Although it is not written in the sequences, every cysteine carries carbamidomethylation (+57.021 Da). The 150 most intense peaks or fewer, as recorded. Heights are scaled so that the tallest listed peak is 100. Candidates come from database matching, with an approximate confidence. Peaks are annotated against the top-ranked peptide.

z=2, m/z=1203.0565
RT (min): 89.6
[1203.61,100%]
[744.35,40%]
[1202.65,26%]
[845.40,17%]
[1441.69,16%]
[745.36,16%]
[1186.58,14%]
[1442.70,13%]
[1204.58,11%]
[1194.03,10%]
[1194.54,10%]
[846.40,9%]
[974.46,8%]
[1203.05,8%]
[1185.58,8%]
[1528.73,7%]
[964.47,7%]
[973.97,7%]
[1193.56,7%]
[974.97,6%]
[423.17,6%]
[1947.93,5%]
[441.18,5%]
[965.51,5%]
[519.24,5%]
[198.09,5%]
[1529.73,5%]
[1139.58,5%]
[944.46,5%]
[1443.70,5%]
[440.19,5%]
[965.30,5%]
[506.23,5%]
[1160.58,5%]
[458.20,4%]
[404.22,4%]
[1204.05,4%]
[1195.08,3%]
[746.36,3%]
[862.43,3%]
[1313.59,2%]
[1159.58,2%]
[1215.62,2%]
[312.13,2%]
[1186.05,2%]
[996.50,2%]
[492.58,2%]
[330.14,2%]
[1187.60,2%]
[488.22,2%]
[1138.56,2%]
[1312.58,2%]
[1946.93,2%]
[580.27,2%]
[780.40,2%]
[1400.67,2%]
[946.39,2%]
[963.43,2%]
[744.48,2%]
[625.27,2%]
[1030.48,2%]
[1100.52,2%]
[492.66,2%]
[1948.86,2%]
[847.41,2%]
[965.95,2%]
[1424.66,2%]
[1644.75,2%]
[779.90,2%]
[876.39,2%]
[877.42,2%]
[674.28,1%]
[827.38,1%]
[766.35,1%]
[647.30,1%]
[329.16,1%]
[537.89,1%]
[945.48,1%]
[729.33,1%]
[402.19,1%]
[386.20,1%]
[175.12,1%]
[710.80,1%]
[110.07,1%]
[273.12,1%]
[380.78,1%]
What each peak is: 404.22 [y3+ +QEK] | 519.24 [y4+ +D] | 647.30 [y5+ +Q] | 744.35 [y6+ +P] | 845.40 [y7+ +T] | 944.46 [y8+ +V] | 1159.58 [y10+ +SQ] | 1441.69 [y13+ +PGQ] | 1528.73 [y14+ +S] | 1946.93 [y18+] | 973.97 [y18++] | 330.14 [b4+] | 458.20 [b5+ +Q] | 729.33 [b8+ +PSS] | 876.39 [b9+ +F] | 963.43 [b10+ +S] | 386.20 [y3-H2O+] | 827.38 [y7-H2O+] | 1424.66 [y13-NH3+] | 312.13 [b4-H2O+] | 440.19 [b5-H2O+] | 441.18 [b5-NH3+] | 625.27 [b7-NH3+] | 946.39 [b10-NH3+] | 1193.56 [precursor-H2O++] | 1194.03 [precursor-NH3++] | 273.12 [int. GSQ] | 506.23 [int. PSSFS] | 745.36 [y6+ iso1] | 746.36 [y6+ iso2] | 846.40 [y7+ iso1] | 1160.58 [y10+ iso1] | 1194.54 [precursor-NH3++ iso1] | 1442.70 [y13+ iso1] | 1443.70 [y13+ iso2] | 1529.73 [y14+ iso1] | 1947.93 [y18+ iso1]
Ranked matches:
1. QGGSQPSSFSPGQSQVTPQDQEK via the M+1 peak (fairly high, 90%)
Monoisotopic mass: 2403.0939 Da
Bonds covered: 12 of 22

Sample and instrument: Sample species: Homo sapiens. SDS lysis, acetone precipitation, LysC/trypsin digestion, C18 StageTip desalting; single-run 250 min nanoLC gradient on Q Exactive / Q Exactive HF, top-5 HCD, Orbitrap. The sample: material: cell line; strain: A2780CP70. Peptides were generated by digestion with trypsin. The peptide ions were fragmented by HCD.